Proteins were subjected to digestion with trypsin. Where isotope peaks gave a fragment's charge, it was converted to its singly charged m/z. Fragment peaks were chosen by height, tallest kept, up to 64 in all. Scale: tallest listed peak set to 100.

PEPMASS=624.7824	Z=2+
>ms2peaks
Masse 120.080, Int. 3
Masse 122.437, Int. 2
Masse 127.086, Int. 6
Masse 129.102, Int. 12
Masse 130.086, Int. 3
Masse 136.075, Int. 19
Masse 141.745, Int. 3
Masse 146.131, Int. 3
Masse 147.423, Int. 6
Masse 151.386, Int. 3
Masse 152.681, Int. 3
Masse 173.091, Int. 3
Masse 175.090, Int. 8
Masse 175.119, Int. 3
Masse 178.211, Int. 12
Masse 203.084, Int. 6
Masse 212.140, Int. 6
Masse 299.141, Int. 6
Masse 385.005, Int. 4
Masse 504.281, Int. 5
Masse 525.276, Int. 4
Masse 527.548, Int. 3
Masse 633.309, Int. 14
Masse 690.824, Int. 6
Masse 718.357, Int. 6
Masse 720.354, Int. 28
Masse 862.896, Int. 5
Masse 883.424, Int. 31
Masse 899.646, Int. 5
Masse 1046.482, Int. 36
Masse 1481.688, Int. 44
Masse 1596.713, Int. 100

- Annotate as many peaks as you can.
  175.119 y1 +R, 504.281 y4 +SLE, 720.354 y6 +TD, 883.424 y7 +Y, 1046.482 y8 +Y, 203.084 b2 +AM, 175.090 a2, 136.075 imm Y

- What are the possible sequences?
  AMYYTDSLER
P(correct): 99%

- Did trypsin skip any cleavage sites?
  Zero.

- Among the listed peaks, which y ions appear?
  y1, y4, y6, y7 and y8.